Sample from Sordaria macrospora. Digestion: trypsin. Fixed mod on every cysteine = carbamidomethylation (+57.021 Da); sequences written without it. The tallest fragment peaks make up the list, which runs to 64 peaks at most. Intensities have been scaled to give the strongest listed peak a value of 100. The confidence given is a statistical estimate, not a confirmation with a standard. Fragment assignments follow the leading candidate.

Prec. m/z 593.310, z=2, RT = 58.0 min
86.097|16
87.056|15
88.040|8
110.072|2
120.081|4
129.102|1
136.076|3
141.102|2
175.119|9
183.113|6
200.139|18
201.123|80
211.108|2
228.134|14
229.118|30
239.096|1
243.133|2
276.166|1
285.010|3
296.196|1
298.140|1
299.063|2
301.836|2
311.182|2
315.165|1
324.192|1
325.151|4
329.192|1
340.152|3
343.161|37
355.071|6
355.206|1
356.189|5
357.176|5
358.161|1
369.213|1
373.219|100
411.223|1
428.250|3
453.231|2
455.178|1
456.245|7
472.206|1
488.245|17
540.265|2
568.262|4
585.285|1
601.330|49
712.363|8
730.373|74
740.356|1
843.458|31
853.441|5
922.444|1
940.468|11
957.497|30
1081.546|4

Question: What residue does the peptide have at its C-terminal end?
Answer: Arginine (R).

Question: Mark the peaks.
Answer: y1+ at 175.119, y2+ at 276.166, y3+ at 373.219, y4+ at 488.245, y5+ at 601.330, y6+ at 730.373, y7+ at 843.458, y8+ at 957.497, b2+ at 229.118, b3+ at 343.161, b4+ at 456.245, b5+ at 585.285, y3-H2O+ at 355.206, y3-NH3+ at 356.189, y6-H2O+ at 712.363, y6-NH3++ at 357.176, y8-NH3+ at 940.468, b2-H2O+ at 211.108, b3-H2O+ at 325.151, b5-NH3+ at 568.262, a1+ at 88.040, a2+ at 201.123, a3+ at 315.165, a4+ at 428.250, int. LN-CO at 200.139, int. LN at 228.134, int. LE at 243.133, int. ELD-H2O at 340.152, int. ELD at 358.161, L/I immonium at 86.097, N immonium at 87.056

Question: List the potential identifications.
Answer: {"DLNLELDPTR": "almost certain"}

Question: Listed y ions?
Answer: y1, y2, y3, y4, y5, y6, y7 and y8.

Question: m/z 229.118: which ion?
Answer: The peak at m/z 229.118 is assigned to b2+, which represents the first 2 residues (DL), charge 1+.

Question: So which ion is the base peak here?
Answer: mz=373.219; ion=y3+; description=the last 3 residues (PTR), charge 1+